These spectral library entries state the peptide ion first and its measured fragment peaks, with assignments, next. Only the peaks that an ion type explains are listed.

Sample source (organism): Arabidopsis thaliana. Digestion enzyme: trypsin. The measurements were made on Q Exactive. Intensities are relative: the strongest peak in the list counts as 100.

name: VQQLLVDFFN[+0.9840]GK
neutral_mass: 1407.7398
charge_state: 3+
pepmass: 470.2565
ms2:
  - [120.082, 100, "imm(F)"]
  - [129.103, 27, "y1-H2O"]
  - [130.087, 14, "y1-NH3"]
  - [147.114, 14, "y1"]
  - [186.125, 4, "y2-H2O"]
  - [187.109, 4, "y2-NH3"]
  - [199.182, 17, "internal LL-CO"]
  - [204.136, 48, "y2"]
  - [214.158, 5, "internal QL-CO"]
  - [215.103, 4, "internal VD"]
  - [227.177, 21, "internal LL"]
  - [228.136, 27, "b2"]
  - [235.109, 22, "internal DF-CO"]
  - [242.151, 4, "internal QL"]
  - [257.125, 13, "internal QQ"]
  - [263.105, 10, "internal DF"]
  - [301.153, 5, "y3-H2O"]
  - [319.164, 52, "y3"]
  - [355.235, 5, "internal QLL"]
  - [356.194, 43, "b3"]
  - [370.210, 5, "internal QQL"]
  - [448.223, 6, "y4-H2O"]
  - [452.258, 3, "b4-NH3"]
  - [466.228, 32, "y4"]
  - [483.297, 4, "internal QQLL"]
  - [582.365, 5, "b5"]
  - [613.299, 17, "y5"]
  - [710.320, 4, "y6-H2O"]
  - [728.330, 31, "y6"]
Estimated confidence: 99%

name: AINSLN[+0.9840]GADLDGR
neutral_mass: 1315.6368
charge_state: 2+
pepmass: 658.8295
ms2:
  - [157.134, 40, "a2"]
  - [173.130, 5, "internal SL-CO"]
  - [174.088, 6, "internal NS-CO"]
  - [175.120, 5, "y1"]
  - [183.114, 2, "internal SL-H2O"]
  - [184.073, 8, "internal NS-H2O"]
  - [185.130, 23, "b2"]
  - [201.125, 2, "internal SL"]
  - [202.083, 14, "internal NS"]
  - [228.135, 4, "internal IN"]
  - [232.142, 38, "y2"]
  - [297.158, 9, "internal INS-H2O"]
  - [299.173, 10, "b3"]
  - [315.168, 8, "internal INS"]
  - [347.171, 5, "y3"]
  - [358.210, 2, "a4"]
  - [368.194, 17, "b4-H2O"]
  - [386.205, 11, "b4"]
  - [460.254, 18, "y4"]
  - [466.232, 2, "y9^2+"]
  - [481.279, 2, "b5-H2O"]
  - [558.256, 2, "y5-NH3"]
  - [575.283, 7, "y5"]
  - [646.319, 7, "y6"]
  - [703.341, 44, "y7"]
  - [800.357, 6, "y8-H2O"]
  - [801.343, 11, "y8-NH3"]
  - [818.368, 100, "y8"]
  - [913.444, 2, "y9-H2O"]
  - [931.454, 24, "y9"]
  - [1000.477, 2, "y10-H2O"]
  - [1018.484, 17, "y10"]
  - [1114.525, 3, "y11-H2O"]
  - [1115.503, 6, "y11-NH3"]
  - [1132.528, 19, "y11"]
Estimated confidence: 99%

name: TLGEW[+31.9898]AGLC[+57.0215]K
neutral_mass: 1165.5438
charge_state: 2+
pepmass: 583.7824
ms2:
  - [129.066, 2, "internal AG"]
  - [129.103, 15, "y1-H2O"]
  - [130.087, 9, "y1-NH3"]
  - [133.044, 9, "imm(C(cam))"]
  - [143.118, 12, "internal LG-CO"]
  - [147.114, 10, "y1"]
  - [159.079, 3, "internal GE-CO"]
  - [159.092, 7, "imm(W)"]
  - [171.114, 3, "internal LG"]
  - [187.072, 4, "internal GE"]
  - [187.145, 100, "a2"]
  - [197.129, 7, "b2-H2O"]
  - [215.140, 13, "b2"]
  - [274.122, 2, "internal LC[+57.0215]"]
  - [289.134, 2, "y2-H2O"]
  - [290.116, 4, "y2-NH3"]
  - [307.144, 21, "y2"]
  - [405.141, 2, "internal GEW[+31.9898]"]
  - [420.227, 4, "y3"]
  - [477.253, 11, "y4"]
  - [548.291, 10, "y5"]
  - [749.324, 7, "y6-NH3"]
  - [766.361, 10, "y6"]
  - [895.399, 2, "y7"]
  - [896.401, 2, "y7 iso1"]
  - [934.428, 5, "y8-H2O"]
  - [952.425, 57, "y8"]
  - [1065.504, 2, "y9"]
Estimated confidence: 90%